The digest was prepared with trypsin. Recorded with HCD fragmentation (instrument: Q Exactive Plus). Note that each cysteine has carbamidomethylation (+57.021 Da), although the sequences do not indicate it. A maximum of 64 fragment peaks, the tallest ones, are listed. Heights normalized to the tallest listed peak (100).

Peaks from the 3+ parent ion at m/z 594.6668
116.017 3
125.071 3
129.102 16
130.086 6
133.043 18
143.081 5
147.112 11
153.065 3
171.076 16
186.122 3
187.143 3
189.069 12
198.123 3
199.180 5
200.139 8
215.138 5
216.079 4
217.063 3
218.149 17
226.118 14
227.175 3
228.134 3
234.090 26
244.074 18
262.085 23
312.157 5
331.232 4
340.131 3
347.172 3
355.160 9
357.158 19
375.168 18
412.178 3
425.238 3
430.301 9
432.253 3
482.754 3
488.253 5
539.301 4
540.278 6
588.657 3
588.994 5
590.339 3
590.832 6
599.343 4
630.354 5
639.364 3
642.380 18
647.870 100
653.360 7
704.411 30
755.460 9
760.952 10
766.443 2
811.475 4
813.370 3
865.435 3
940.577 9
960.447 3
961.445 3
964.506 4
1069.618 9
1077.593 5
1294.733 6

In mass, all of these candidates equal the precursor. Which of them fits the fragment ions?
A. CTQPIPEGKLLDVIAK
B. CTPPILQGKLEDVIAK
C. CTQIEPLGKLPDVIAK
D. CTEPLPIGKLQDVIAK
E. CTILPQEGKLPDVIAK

E. Tally of matched b and y ions: 7 for A, 7 for B, 10 for C, 7 for D and 17 for E.

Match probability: 99%
Peak assignments: 647.870 (y_12 2+) | 704.411 (y_13 2+) | 234.090 (a_2) | 262.085 (b_2) | 357.158 (b_3-H2O) | 642.380 (y_6) | 133.043 (a_1) | 244.074 (b_2-H2O) | 375.168 (b_3) | 218.149 (y_2) | 129.102 (y_1-H2O) | 226.118 (internal PQ) | 147.112 (y_1) | 760.952 (y_14 2+) | 430.301 (y_4) | 940.577 (y_9) | 355.160 (internal PQE) | 1069.618 (y_10) | 755.460 (y_7) | 200.139 (y_2-H2O) | 653.360 (internal PQEGKL) | 1294.733 (y_12) | 540.278 (internal PQEGK) | 590.832 (y_11-NH3 2+) | 130.086 (y_1-NH3) | 199.180 (internal IL-CO) | 488.253 (b_4) | 588.994 (prec-NH3 3+) | 215.138 (internal TI) | 599.343 (y_11 2+) | 331.232 (y_3) | 811.475 (y_15 2+) | 588.657 (prec-H2O 3+) | 590.339 (y_11-H2O 2+) | 186.122 (internal GK) | 425.238 (internal LPDV) | 187.143 (internal TI-CO) | 227.175 (internal IL) | 412.178 (internal PQEG) | 198.123 (internal PQ-CO) | 347.172 (a_3)